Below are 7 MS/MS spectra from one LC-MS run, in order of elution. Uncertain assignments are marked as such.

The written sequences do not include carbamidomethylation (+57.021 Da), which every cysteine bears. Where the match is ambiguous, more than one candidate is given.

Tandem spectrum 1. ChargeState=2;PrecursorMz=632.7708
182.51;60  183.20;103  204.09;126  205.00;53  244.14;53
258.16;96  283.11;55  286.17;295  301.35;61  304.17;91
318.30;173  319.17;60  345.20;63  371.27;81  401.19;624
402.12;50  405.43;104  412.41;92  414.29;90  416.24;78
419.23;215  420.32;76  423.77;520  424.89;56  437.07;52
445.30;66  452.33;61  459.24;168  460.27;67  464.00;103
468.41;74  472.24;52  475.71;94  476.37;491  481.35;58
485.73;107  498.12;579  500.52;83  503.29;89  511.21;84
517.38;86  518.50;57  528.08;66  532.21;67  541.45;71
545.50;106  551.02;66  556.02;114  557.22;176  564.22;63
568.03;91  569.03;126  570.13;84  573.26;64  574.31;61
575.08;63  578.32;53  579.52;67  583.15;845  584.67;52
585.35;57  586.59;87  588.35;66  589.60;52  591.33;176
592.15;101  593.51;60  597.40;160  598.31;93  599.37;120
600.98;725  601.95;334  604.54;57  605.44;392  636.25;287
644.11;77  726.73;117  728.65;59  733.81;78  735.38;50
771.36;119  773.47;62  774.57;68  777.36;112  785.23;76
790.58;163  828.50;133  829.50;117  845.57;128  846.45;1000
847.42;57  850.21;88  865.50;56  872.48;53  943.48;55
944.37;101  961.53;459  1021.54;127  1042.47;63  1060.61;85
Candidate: (fo)-QM(ox)DPICGTNGK
Chance of being right: 90%
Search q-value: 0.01
Peak annotations:
204.09 y2
318.30 y3
476.37 y5
636.25 y6
846.45 y8
423.77 y8++
961.53 y9
481.35 y9++
304.17 b2
943.48 y9-H2O
286.17 b2-H2O
401.19 b3-H2O
771.36 b6-H2O
419.23 b3 or y4
847.42 y8 isotope

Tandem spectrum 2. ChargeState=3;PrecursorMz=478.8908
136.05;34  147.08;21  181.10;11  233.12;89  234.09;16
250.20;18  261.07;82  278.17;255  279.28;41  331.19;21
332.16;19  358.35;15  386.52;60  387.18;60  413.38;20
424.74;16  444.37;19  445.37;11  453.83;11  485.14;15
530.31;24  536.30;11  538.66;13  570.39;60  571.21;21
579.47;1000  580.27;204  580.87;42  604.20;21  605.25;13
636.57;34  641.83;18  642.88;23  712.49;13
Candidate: no peptide assigned

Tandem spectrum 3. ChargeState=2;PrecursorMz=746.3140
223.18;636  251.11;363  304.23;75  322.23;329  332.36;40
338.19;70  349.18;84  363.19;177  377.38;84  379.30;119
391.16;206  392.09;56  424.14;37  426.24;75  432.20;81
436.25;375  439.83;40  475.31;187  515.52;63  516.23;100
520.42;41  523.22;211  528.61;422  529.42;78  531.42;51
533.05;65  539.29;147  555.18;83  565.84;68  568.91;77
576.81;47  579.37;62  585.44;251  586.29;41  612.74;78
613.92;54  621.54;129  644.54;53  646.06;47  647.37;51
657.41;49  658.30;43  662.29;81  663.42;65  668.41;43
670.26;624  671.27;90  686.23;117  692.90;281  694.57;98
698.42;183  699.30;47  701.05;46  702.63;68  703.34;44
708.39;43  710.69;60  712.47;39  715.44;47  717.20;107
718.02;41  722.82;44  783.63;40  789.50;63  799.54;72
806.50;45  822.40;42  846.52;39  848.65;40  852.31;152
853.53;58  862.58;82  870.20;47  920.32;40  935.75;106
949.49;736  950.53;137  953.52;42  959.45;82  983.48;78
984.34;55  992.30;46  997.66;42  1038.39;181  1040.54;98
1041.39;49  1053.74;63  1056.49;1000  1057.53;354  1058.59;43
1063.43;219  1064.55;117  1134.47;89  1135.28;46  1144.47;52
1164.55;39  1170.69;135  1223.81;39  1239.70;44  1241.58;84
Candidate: unassigned

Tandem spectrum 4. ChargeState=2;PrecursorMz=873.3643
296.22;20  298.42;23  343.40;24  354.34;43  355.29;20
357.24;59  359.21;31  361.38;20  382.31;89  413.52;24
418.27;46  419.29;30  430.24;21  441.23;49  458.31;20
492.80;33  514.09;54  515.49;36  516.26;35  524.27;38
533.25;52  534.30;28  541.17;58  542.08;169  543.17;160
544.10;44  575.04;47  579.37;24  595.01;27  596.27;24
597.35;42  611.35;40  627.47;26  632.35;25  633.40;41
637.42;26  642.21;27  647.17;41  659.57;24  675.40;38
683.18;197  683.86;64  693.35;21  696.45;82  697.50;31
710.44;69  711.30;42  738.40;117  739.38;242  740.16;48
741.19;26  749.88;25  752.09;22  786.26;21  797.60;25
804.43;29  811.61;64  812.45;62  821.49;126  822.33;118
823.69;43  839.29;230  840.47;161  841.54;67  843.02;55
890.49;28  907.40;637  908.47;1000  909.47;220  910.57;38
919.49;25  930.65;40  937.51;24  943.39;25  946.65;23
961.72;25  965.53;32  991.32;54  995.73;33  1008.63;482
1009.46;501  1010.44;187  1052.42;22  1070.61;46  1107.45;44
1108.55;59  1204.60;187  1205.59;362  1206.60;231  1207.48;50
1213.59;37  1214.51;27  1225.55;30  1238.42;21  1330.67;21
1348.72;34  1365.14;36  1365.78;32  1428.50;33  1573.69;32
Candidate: YW(diox)CPVTPNYDQDR
Chance of being right: 90%
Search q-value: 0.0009
Peak annotations:
418.27 y3
533.25 y4
696.45 y5
907.40 y7
1008.63 y8
1107.45 y9
1204.60 y10
683.18 y11++
382.31 b2
542.08 b3
738.40 b5
839.29 b6
1213.59 b9
890.49 y7-NH3
524.27 b3-H2O
821.49 b6-H2O
354.34 a2
611.35 a4
710.44 a5
908.47 a7
697.50 y5 isotope
840.47 b6 isotope
1214.51 b9 isotope

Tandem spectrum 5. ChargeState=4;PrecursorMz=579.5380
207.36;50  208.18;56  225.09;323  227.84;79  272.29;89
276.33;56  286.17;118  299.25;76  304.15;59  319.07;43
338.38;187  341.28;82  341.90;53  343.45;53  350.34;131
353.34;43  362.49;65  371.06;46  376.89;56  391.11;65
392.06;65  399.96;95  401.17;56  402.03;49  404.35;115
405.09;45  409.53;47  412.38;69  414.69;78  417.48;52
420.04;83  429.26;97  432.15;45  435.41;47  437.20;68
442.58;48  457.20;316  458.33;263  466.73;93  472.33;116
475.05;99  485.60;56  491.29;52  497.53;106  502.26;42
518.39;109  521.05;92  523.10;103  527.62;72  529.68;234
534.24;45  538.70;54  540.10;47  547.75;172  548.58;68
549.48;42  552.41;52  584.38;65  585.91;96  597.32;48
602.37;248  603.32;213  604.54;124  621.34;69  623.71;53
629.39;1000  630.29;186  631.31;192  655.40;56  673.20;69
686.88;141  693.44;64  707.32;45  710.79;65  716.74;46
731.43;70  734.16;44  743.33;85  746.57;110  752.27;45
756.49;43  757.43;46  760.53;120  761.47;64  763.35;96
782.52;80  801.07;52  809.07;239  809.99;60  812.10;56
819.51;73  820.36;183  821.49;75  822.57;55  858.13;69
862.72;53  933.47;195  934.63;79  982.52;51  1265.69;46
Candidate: GKW(diox)PTPPFDPRFPNQNQTR
Chance of being right: 85%
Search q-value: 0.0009
Peak annotations:
276.33 y2
404.35 y3
518.39 y4
429.26 y7++
629.39 y10++
420.04 y10+++
686.88 y11++
809.07 y13++
602.37 b5
350.34 b6++
472.33 b8++
529.68 b9++
584.38 b5-H2O
521.05 b9-H2O++
760.53 y6 or y12++

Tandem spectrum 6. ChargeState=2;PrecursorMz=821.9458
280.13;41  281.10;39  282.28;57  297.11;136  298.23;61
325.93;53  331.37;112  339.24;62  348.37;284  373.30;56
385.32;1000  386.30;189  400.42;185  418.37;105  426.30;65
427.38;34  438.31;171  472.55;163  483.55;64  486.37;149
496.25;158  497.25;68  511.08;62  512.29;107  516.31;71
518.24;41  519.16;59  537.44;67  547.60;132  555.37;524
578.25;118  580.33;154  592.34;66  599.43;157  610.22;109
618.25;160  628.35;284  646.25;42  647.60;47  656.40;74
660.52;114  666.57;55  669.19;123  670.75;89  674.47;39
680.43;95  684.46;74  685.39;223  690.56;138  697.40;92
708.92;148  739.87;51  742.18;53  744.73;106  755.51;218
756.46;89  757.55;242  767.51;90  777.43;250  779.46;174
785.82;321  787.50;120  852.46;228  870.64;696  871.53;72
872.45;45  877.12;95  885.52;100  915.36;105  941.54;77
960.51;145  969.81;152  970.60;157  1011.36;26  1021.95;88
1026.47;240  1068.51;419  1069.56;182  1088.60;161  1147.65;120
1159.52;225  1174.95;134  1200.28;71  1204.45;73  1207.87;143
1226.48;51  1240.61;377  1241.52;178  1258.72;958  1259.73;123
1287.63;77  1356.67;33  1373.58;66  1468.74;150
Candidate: GVIGTM(ox)VVN(deam)AEGIPIR
Chance of being right: 98%
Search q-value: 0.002
Peak annotations:
385.32 y3
555.37 y5
684.46 y6
755.51 y7
870.64 y8
1068.51 y10
674.47 b7
1088.60 b11
1258.72 b13
1468.74 b15
537.44 y5-H2O
666.57 y6-H2O
1356.67 y13-NH3
656.40 b7-H2O
941.54 b10-H2O
1240.61 b13-H2O
386.30 y3 isotope
756.46 y7 isotope
1069.56 y10 isotope
1241.52 b13-H2O isotope
1259.73 b13 isotope

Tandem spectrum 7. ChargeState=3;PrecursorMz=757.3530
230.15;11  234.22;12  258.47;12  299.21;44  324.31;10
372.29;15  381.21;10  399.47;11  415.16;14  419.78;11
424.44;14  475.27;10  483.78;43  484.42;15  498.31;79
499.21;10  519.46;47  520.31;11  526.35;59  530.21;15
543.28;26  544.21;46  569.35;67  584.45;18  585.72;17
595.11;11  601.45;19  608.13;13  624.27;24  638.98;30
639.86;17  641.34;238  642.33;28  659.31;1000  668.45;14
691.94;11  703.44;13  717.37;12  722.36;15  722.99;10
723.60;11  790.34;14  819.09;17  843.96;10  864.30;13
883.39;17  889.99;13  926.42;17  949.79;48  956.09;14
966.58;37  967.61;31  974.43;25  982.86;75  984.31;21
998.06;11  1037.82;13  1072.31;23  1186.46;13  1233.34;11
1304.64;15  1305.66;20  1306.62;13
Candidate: DDEDCFTGHGVAPDIGPIINK
Chance of being right: 85%
Peak annotations:
641.34 y6
966.58 y9
483.78 y9++
519.46 y10++
624.27 y6-NH3
642.33 y6 isotope

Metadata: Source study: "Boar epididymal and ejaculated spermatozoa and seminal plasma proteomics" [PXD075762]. Species sampled: Sus scrofa domesticus. Conditions of this sample: strain: Pietrain; material: ejaculated spermatozoa; health: mature fertile; fraction: gel band 19; extract: SDS extraction, SDS-PAGE in-gel tryptic digest. Proteins were proteolysed with trypsin. The fragmentation method was CID, and the measurements were made on LTQ Orbitrap Velos. MS2 resolution: low (0.5 m/z tolerance).